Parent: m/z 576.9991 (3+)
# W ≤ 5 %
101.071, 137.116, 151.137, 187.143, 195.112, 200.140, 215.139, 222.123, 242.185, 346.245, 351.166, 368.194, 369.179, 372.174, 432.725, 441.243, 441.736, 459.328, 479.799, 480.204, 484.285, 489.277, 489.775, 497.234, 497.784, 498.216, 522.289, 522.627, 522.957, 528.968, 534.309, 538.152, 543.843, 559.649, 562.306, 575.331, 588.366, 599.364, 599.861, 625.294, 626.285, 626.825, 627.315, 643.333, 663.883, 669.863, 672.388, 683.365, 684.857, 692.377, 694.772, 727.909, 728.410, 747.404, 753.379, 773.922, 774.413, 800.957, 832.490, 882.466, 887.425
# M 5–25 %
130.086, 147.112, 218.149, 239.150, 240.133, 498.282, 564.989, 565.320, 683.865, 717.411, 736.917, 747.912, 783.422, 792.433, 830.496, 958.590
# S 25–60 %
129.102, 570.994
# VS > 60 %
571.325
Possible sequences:
#1 QKEEQKKLEELKAK | 0.99
Theoretical neutral mass: 1727.9781 Da; Mass error: -1.5 ppm; Intensity explained: 61%; Protein match: Translation machinery-associated protein 7 (TMA7, Q9Y2S6); Location: 33-46; Measured neutral mass: 1727.975 Da; Order not shown by the fragments: E3-Q5
Identified fragments:
m/z 147.112: y1
m/z 218.149: y2
m/z 346.245: y3
m/z 459.328: y4
m/z 588.366: y5
m/z 717.411: y6
m/z 830.496: y7
m/z 958.590: y8
m/z 479.799: y8^2
m/z 543.843: y9^2
m/z 736.917: y12^2
m/z 800.957: y13^2
m/z 534.309: y13^3
m/z 692.377: b11^2
m/z 129.102: y1-H2O
m/z 130.086: y1-NH3
m/z 200.140: y2-H2O
m/z 599.364: y10-NH3^2
m/z 663.883: y11-NH3^2
m/z 727.909: y12-H2O^2
m/z 728.410: y12-NH3^2
m/z 239.150: b2-H2O
m/z 240.133: b2-NH3
m/z 368.194: b3-H2O
m/z 369.179: b3-NH3
m/z 497.234: b4-H2O
m/z 498.216: b4-NH3
m/z 625.294: b5-H2O
m/z 753.379: b6-H2O
m/z 882.466: b7-NH3
m/z 441.243: b7-H2O^2
m/z 441.736: b7-NH3^2
m/z 497.784: b8-H2O^2
m/z 498.282: b8-NH3^2
m/z 562.306: b9-H2O^2
m/z 626.825: b10-H2O^2
m/z 627.315: b10-NH3^2
m/z 683.365: b11-H2O^2
m/z 683.865: b11-NH3^2
m/z 747.912: b12-NH3^2
m/z 783.422: b13-NH3^2
m/z 101.071: a1
m/z 570.994: precursor-H2O^3
m/z 242.185: int(KL)
m/z 372.174: int(LEE)
m/z 599.861: y10-NH3^2+i

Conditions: Organism of origin: Homo sapiens. Sample details: extract: whole proteome; method: triplex SILAC (light/medium/heavy), basic reversed-phase fractionation, Q Exactive; silac mix: light lenalidomide 1 uM, medium lenalidomide 10 uM, heavy DMSO; fraction: 11. The proteins underwent trypsin digestion. Frag. method: HCD.